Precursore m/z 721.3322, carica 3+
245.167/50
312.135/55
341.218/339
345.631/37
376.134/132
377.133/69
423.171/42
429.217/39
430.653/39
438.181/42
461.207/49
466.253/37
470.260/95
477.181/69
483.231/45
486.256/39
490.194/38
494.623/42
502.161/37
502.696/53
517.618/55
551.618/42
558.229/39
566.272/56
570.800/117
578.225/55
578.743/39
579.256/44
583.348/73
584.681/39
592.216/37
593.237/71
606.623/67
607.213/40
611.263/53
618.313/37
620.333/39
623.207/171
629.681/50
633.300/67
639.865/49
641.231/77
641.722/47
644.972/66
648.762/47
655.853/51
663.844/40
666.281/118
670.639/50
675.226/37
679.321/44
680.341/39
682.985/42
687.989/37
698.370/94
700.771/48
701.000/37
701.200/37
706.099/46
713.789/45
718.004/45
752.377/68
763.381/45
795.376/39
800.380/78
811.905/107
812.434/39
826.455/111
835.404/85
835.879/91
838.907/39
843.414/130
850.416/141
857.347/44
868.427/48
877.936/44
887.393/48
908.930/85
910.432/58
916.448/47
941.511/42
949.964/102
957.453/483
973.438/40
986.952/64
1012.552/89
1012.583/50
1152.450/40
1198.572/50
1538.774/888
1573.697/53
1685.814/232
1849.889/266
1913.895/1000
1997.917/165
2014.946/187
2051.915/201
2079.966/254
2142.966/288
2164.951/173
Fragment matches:
- 341.218: y3 +PPK
- 470.260: y4 +E
- 583.348: y5 +I
- 698.370: y6 +D
- 826.455: y7 +K
- 570.800: y10²⁺ +EAN
- 620.333: y11²⁺ +V
- 663.844: y12²⁺ +S
- 1538.774: y14 +PD
- 1685.814: y15 +M(+15.99)
- 843.414: y15²⁺
- 908.930: y16²⁺ +M
- 1913.895: y17 +P
- 957.453: y17²⁺
- 2014.946: y18 +T
- 477.181: b4
- 1849.889: y17-CH4SO
- 1997.917: y18-NH3
- 376.134: int. PMM(+15.99)
- 486.256: int. KDIE
Likeliest peptide: M(+15.99)TPMM(+15.99)PDSVEANKDIEPPK - high, 95%; M(+15.99)TPM(+15.99)MPDSVEANKDIEPPK - very low, 5%
Same sequence; the site is what is uncertain.
Chemical formula: C90H148N22O33S3
Bond coverage: 13 of 18

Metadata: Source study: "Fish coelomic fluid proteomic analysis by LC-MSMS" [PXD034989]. The proteins were cleaved with trypsin. Acquired on timsTOF Pro.